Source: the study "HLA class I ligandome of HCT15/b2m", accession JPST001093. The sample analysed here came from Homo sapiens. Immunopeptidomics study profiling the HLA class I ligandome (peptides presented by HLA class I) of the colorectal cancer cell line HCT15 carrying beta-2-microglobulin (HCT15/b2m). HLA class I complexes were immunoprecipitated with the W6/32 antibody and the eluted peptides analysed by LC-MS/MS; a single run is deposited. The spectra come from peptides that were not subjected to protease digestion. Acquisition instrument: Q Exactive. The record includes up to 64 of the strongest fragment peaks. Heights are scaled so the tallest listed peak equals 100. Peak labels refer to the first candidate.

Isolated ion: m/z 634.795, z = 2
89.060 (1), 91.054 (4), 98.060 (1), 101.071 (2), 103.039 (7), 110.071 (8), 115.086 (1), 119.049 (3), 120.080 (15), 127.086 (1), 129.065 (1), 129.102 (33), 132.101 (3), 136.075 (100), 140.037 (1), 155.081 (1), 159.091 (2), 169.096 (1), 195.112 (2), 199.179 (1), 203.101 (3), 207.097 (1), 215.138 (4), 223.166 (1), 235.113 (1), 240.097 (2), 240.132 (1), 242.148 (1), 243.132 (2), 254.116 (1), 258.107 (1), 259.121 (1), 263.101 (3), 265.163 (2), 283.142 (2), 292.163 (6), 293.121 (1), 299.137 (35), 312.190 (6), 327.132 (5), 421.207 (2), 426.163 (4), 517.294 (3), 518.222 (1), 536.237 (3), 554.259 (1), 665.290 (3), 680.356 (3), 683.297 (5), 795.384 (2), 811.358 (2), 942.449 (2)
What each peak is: 101.071 Imm-Q, 120.080 Imm-F, 132.101 y1, 136.075 Imm-Y, 240.097 int EQ-H2O, 242.148 y2-H2O, 243.132 y2-NH3, 258.107 int EQ, 263.101 int FD, 292.163 int YK, 299.137 a2, 327.132 b2, 421.207 int YKE, 426.163 int YFD, 517.294 y4, 554.259 int FDYK, 680.356 y5, 795.384 y6, 942.449 y7
Peptide call: YYFDYKEQL
Match confidence: 0.99
Mods: none | Elemental formula: C62H81N11O18 | Share of listed intensity explained: 63% | Bond coverage: 5 of 8 | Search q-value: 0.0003 | Neutral mass: 1267.575 Da | Order not fixed by the main ion series: K6-Q8